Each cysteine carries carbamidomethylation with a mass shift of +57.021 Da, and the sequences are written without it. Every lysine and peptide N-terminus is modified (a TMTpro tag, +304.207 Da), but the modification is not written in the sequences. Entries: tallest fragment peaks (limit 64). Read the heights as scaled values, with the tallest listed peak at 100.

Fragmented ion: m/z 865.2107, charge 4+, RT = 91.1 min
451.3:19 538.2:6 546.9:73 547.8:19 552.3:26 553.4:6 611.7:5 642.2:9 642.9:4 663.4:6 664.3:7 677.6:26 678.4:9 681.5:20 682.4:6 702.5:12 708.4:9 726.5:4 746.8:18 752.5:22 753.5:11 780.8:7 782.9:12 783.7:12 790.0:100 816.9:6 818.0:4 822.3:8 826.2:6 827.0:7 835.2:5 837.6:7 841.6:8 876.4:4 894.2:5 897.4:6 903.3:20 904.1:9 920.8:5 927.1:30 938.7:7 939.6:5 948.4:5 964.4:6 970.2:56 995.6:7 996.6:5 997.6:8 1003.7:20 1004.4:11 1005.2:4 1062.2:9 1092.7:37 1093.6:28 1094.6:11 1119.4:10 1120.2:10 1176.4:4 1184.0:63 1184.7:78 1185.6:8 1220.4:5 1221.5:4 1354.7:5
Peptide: RLGQHVVGMAPLSVGSLDDEPGGEAETK
ID confidence: very high
Other candidates: n/a
Mods: only the fixed ones
Elemental formula: C136[13C]14H247N37[15N]4O49S
Theoretical neutral mass: 3456.8168 Da
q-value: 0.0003
Source protein: Elongation factor Ts, mitochondrial (TSFM, P43897)
Position in protein: 255-282
Species: Homo sapiens
Precursor neutral mass: 3456.814 Da
Stretches of unproven order: R1-M9, P11-D18, P21-E24
Annotated peaks: y1+ = 451.3; y8++ = 546.9; y2+ = 552.3; y2+ iso1 = 553.4; b9++ = 642.2; y3-H2O+ = 663.4; b10++ = 677.6; y3+ = 681.5; y3+ iso1 = 682.4; b18+++ = 708.4; y4+ = 752.5; y4+ iso1 = 753.5; y12++ or b12++ = 782.9; b17++ or y17++ = 1004.4; y8+ = 1092.7; y8+ iso1 = 1093.6; b19++ = 1119.4; b20++ = 1184.0

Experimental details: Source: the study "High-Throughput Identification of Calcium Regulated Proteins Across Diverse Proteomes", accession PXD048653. Organism(s): Homo sapiens. The digesting enzyme was trypsin. MS2 spectra: CID, acquired on Orbitrap Eclipse. The fragment scans are low resolution (about ±0.5 m/z).